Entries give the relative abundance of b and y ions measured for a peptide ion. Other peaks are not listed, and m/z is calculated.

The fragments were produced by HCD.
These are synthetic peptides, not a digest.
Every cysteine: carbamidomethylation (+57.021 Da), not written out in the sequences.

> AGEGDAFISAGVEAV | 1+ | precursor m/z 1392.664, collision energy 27
315.130	122	b4
318.166	117	y3
430.157	379	b5
501.194	298	b6
632.325	326	y7
648.262	969	b7
745.409	268	y8
761.346	999	b8
848.378	404	b9
892.477	116	y9
919.416	348	b10
976.437	452	b11
1075.505	537	b12
1204.548	404	b13
1275.585	311	b14

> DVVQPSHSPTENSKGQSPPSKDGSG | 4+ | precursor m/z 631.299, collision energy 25
215.103	312	b2
314.171	140	b3
372.680	85	y8²⁺
442.230	57	b4
550.247	15	y6
558.264	38	y17³⁺
616.299	15	y13²⁺
632.961	16	y19³⁺
647.299	52	y7
661.972	15	y20³⁺
673.321	23	y14²⁺
694.323	999	y21³⁺
737.009	180	y22³⁺
744.352	41	y8
770.031	599	y23³⁺
788.366	23	y16²⁺
836.892	35	y17²⁺
880.408	16	y18²⁺
889.919	43	b17²⁺
1016.464	13	y11
1040.980	50	y21²⁺

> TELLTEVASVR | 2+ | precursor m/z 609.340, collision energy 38
175.119	125	y1
231.098	999	b2
274.187	23	y2
344.182	251	b3
361.219	64	y3
432.257	125	y4
457.266	17	b4
531.325	237	y5
558.313	3	b5
660.367	217	y6
761.415	692	y7
874.499	408	y8
987.583	289	y9
1116.626	9	y10

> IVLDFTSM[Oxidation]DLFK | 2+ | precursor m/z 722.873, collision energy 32
147.113	74	y1
213.160	999	b2
294.181	82	y2
326.244	54	b3
407.265	83	y3
429.207	33	y7²⁺
441.271	95	b4
502.742	44	y8²⁺
522.292	124	y4
669.328	67	y5
756.360	267	y6
857.407	370	y7
1004.476	369	y8
1038.481	32	b9
1119.503	471	y9
1232.587	586	y10
1331.655	41	y11

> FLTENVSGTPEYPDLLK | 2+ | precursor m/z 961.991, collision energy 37
147.113	127	y1
260.197	178	y2
261.160	343	b2
362.207	103	b3
373.281	149	y3
488.308	59	y4
491.250	39	b4
585.361	999	y5
704.361	41	b6
748.424	285	y6
877.467	31	y7
974.519	431	y8
1132.589	93	y10
1219.620	234	y11
1432.732	27	y13